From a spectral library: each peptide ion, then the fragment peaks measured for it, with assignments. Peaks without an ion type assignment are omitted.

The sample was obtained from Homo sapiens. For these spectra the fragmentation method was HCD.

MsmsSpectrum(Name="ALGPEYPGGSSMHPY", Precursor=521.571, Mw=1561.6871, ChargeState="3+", mz=[110.072, 127.087, 136.076, 155.082, 157.134, 185.129, 212.103, 227.103, 235.120, 242.150, 279.135, 284.125, 293.113, 356.138, 390.166, 398.184, 416.194, 440.250, 447.189, 450.236, 457.697, 466.702, 468.247, 547.233, 548.230, 603.315, 613.299, 631.307, 634.268, 721.301, 778.317, 817.331, 835.341, 914.386, 932.395, 1095.454], intensity=[23, 24, 46, 41, 100, 34, 6, 28, 5, 5, 82, 71, 13, 6, 16, 7, 20, 5, 16, 13, 14, 82, 12, 6, 15, 19, 15, 25, 16, 7, 26, 15, 51, 15, 80, 6], assignment=["imm H", "int GP-28", "imm Y", "int GP", "a(2)", "b(2)", "int PGG", "int PE", "int HP", "b(3)", "y(2)", "int GPE", "int EY", "int SMH", "int PEY", "y(3)-18", "y(3)", "a(5)", "int GPEY", "b(5)-18", "y(9)-18(2+)", "y(9)(2+)", "b(5)", "y(4)", "y(10)(2+)", "a(6)", "b(6)-18", "b(6)", "y(5)", "y(6)", "y(7)", "y(8)-18", "y(8)", "y(9)-18", "y(9)", "y(10)"])
Certainty: 0.99

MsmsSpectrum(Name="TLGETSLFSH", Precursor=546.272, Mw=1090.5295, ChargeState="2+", mz=[110.071, 120.081, 156.077, 187.144, 201.124, 215.139, 243.110, 272.161, 288.120, 373.209, 383.192, 390.177, 401.205, 486.744, 495.748, 503.260, 537.269, 590.294, 691.341, 820.386, 859.396, 877.406], intensity=[1, 3, 5, 87, 5, 41, 7, 6, 1, 2, 1, 7, 5, 1, 3, 3, 8, 7, 18, 4, 7, 100], assignment=["imm H", "imm F", "y(1)", "a(2)", "int SL", "b(2)", "y(2)", "b(3)", "int GET", "a(4)", "b(4)-18", "y(3)", "b(4)", "y(9)-18(2+)", "y(9)(2+)", "y(4)", "prec-18(2+)", "y(5)", "y(6)", "y(7)", "y(8)-18", "y(8)"])
Certainty: 0.99

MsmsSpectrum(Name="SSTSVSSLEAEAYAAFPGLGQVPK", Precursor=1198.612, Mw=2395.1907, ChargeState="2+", mz=[129.102, 147.113, 226.155, 244.166, 258.107, 343.234, 345.140, 363.151, 444.210, 453.246, 462.217, 528.315, 552.316, 731.362, 795.472, 860.396, 878.406, 915.479, 931.438, 942.542, 949.456, 1013.580, 1078.488, 1084.618, 1131.518, 1149.532, 1247.684, 1318.718, 1447.750, 1518.807, 1647.825, 1934.971], intensity=[2, 3, 5, 27, 2, 7, 9, 2, 12, 9, 2, 12, 24, 7, 100, 3, 3, 2, 7, 45, 3, 28, 6, 29, 8, 3, 31, 19, 15, 13, 10, 5], assignment=["y(1)-18", "y(1)", "y(2)-18", "y(2)", "b(3)-18", "y(3)", "b(4)-18", "b(4)", "b(5)-18", "int PGLGQ", "b(5)", "y(5)", "int PGLGQV", "b(8)-18", "y(8)", "b(9)-18", "b(9)", "y(18)-18(2+)", "b(10)-18", "y(9)", "b(10)", "y(10)", "b(11)", "y(11)", "b(12)-18", "b(12)", "y(12)", "y(13)", "y(14)", "y(15)", "y(16)", "y(19)"])
Certainty: 0.90

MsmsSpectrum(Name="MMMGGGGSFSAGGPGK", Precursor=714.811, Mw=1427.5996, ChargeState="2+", mz=[129.103, 147.113, 235.094, 263.089, 301.189, 358.210, 415.232, 486.268, 509.237, 573.303, 574.762, 583.770, 720.371, 807.405, 864.422, 921.443, 978.473, 1035.490, 1166.534], intensity=[12, 12, 69, 65, 14, 18, 25, 12, 5, 27, 6, 14, 13, 7, 18, 19, 37, 100, 53], assignment=["y(1)-18", "y(1)", "a(2)", "b(2)", "y(3)", "y(4)", "y(5)", "y(6)", "y(13)-18(2+)", "y(7)", "y(14)-18(2+)", "y(14)(2+)", "y(8)", "y(9)", "y(10)", "y(11)", "y(12)", "y(13)", "y(14)"])
Certainty: 0.99

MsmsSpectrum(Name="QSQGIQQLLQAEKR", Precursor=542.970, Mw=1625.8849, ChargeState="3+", mz=[175.119, 198.087, 199.072, 216.098, 303.214, 327.131, 384.152, 432.258, 496.252, 503.295, 537.298, 548.813, 557.327, 613.343, 631.353, 642.377, 744.436, 752.366, 857.528, 865.451], intensity=[58, 19, 11, 35, 83, 43, 100, 19, 39, 47, 16, 35, 18, 13, 84, 36, 72, 64, 20, 20], assignment=["y(1)", "b(2)-18", "b(2)-17", "b(2)", "y(2)", "b(3)-17", "b(4)-17", "y(3)", "b(5)-18", "y(4)", "prec-17(3+)", "y(9)-17(2+)", "y(9)(2+)", "y(5)-18", "y(5)", "y(11)(2+)", "y(6)", "b(7)-18", "y(7)", "b(8)-18"])
Certainty: 0.99